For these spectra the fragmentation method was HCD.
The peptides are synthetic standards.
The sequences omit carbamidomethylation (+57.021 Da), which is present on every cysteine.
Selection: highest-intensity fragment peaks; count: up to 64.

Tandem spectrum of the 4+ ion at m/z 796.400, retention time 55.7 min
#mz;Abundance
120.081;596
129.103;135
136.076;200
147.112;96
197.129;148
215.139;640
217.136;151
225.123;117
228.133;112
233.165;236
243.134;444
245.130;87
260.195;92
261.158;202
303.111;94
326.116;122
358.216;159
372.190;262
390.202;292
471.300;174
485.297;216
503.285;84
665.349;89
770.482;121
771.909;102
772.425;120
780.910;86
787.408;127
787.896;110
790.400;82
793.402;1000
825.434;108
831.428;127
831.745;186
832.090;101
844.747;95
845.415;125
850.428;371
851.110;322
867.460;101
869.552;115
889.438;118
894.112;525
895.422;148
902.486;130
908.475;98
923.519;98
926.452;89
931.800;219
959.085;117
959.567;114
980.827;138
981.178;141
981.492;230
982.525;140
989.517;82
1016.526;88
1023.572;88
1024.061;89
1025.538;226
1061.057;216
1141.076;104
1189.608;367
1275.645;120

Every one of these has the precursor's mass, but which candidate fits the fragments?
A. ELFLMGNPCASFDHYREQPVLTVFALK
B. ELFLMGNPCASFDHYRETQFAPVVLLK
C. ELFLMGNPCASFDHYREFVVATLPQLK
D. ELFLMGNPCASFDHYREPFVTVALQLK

The answer is ELFLMGNPCASFDHYREFVVATLPQLK, option C. The counts of b and y ions that match are 16 for A, 16 for B, 18 for C and 16 for D.

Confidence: 0.99
Fragment ions:
y1: 147.112
y2: 260.195
y7: 770.482
y8: 869.552
y15²⁺: 908.475
y17²⁺: 1025.538
y18²⁺: 1061.057
y19²⁺: 1141.076
y20²⁺: 1189.608
y20³⁺: 793.402
y21³⁺: 831.428
y22³⁺: 850.428
y23³⁺: 894.112
y24³⁺: 931.800
y25³⁺: 980.827
b2: 243.134
b3: 390.202
b4: 503.285
y1-H2O: 129.103
y17-H2O²⁺: 1016.526
b2-H2O: 225.123
b3-H2O: 372.190
a2: 215.139
int. LM-CO: 217.136
int. LF-CO: 233.165
int. LM: 245.130
int. LF: 261.158
int. MGN: 303.111
imm(F): 120.081
imm(Y): 136.076